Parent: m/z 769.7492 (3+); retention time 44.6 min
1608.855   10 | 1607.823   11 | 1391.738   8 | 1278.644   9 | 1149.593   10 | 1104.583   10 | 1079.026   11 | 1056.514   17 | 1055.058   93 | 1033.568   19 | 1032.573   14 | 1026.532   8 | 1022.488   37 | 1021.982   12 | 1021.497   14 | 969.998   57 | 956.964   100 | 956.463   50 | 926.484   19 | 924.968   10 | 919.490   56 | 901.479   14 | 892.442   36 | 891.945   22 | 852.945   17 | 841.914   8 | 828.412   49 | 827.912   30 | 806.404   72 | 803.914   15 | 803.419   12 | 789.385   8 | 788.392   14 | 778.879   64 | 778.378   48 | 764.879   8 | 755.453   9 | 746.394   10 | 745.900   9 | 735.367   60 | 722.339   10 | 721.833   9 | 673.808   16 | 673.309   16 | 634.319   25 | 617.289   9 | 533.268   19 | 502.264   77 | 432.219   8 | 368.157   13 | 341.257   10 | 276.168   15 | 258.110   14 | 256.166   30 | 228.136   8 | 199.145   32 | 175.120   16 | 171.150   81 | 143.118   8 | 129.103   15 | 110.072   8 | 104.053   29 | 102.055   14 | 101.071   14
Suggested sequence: VVGLSFVDVLEKFEKDPETR
How sure: almost certain, 99%
Lower-ranked matches: none close
Theoretical neutral mass: 2306.2158 Da | Bonds covered: 16 of 19 | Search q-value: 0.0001 | Source protein: Succinate--CoA ligase [ADP-forming] subunit alpha (sucD, A0A1M6BJV2) | Location: 183-202 | Neutral mass: 2306.226 Da | Stretches of unproven order: F13-K15, P17-E18
Fragment annotation:
102.055 imm. E
171.150 a2
175.120 y1
199.145 b2
256.166 b3
276.168 y2
502.264 y4
617.289 y5
745.900 y12++
803.419 y13++
803.914 y13++ isotope
852.945 y14++
926.484 y15++
969.998 y16++
1021.497 y8
1026.532 y17++
1055.058 y18++
1104.583 y19++
1149.593 y9
1278.644 y10
1391.738 y11

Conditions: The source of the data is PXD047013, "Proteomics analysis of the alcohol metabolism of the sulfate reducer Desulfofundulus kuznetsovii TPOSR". Species of origin: Desulfofundulus sp. TPOSR. Sample conditions: strain: TPOSR (DSM 110707); genome: GCF_011393055.1; material: cells; treatment: lactate (20 mM) as electron donor; time: mid-exponential phase. The digest was prepared with trypsin. The instrument in this experiment was Orbitrap Exploris 480; ions were fragmented by HCD.